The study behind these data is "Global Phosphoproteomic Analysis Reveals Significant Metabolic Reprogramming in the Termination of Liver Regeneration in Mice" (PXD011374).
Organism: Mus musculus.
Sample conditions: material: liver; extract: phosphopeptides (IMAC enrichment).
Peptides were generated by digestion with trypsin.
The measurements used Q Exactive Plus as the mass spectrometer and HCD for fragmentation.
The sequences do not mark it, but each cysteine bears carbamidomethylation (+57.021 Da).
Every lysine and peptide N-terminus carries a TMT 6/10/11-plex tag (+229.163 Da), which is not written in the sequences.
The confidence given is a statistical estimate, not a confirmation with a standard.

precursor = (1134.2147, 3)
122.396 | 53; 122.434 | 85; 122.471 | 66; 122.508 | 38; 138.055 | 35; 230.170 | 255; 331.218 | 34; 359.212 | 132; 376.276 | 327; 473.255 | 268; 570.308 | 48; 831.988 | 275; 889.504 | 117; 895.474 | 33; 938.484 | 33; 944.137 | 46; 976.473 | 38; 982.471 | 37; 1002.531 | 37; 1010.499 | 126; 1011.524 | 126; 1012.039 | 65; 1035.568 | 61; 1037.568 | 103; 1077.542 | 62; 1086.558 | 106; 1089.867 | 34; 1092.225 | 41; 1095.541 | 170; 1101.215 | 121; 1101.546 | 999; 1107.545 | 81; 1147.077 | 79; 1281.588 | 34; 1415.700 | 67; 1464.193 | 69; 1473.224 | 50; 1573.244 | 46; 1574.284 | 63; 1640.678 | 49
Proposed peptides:
- ENPPVEDSS(ph)DEDDKRNPGNLYDK (confidence 55%)
- ENPPVEDS(ph)SDEDDKRNPGNLYDK (confidence 45%)
These differ only in where the modification sits.
Protein: Dolichyl-diphosphooligosaccharide--protein glycosyltransferase subunit STT3B (Stt3b, Q3TDQ1)
Position in protein: 488-510
Explained peaks, assuming the first:
1101.55: prec-H3PO4+++
376.28: y1
831.99: y10++
473.26: b2
230.17: intact tag
359.21: b1
1010.50: b7
889.50: y11++
1147.08: y16-H3PO4++
1464.19: b22-H3PO4++
1415.70: y21-H3PO4++
1035.57: y7
1640.68: b13-H3PO4
570.31: b3
1002.53: y13-H2O++
1281.59: b10-H3PO4
331.22: a1
895.47: b6